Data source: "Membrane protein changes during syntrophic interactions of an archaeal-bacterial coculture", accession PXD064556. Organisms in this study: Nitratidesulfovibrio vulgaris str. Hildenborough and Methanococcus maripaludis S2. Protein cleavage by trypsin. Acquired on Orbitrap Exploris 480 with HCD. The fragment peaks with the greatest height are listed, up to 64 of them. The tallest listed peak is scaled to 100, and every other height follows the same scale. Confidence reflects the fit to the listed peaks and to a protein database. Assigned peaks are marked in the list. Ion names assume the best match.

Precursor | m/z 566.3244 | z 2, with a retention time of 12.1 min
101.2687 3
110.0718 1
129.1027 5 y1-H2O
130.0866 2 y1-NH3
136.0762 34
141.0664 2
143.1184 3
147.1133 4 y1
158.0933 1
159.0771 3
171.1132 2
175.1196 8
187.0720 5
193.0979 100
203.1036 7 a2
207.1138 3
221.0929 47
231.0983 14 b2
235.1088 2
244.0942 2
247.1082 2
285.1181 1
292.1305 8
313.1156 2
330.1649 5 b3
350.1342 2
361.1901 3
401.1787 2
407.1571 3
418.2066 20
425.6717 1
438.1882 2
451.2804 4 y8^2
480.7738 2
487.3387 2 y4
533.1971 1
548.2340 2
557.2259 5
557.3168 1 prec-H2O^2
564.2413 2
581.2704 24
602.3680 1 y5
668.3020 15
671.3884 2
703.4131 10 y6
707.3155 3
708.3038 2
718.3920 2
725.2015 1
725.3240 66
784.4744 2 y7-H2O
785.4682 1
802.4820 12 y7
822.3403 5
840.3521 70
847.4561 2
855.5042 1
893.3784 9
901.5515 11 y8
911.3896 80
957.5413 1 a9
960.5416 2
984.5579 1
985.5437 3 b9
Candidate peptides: {"TEVVTDRLAK": "90%"}
PTMs: none
Theoretical neutral mass: 1130.6295 Da
Precursor mass error: +4.2 ppm
Explained intensity: 13%
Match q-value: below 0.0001
Species: Nitratidesulfovibrio vulgaris
Precursor neutral mass: 1130.634 Da
Order not shown by the fragments: T1-E2, R7-A9
Likely interfering peptide: GYADGSYGGER [z=2] - y1 175.1196, b2 221.0929, b3 292.1305, b4 407.1571, y4 418.2066, y5 581.2704, y6 668.3020, y7 725.3240, y8 840.3521, y9 911.3896